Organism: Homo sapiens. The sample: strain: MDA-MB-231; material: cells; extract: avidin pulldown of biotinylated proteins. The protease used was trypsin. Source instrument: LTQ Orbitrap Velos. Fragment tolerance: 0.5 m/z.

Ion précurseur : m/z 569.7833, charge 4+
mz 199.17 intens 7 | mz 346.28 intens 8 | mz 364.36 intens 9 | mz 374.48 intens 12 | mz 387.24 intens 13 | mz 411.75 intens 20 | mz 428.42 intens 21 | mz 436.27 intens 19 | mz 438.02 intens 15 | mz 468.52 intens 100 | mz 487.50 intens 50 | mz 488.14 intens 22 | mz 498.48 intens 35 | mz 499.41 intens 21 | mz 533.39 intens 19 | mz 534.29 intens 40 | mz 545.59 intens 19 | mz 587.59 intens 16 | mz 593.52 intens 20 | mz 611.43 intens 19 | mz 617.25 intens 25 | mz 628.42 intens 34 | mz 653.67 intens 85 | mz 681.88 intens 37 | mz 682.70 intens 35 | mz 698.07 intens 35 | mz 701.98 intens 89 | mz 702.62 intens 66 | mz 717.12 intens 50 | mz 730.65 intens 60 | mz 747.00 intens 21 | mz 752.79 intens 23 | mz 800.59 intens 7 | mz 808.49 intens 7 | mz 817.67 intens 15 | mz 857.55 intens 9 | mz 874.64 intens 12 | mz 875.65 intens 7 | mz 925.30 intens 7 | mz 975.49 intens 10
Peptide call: no reliable match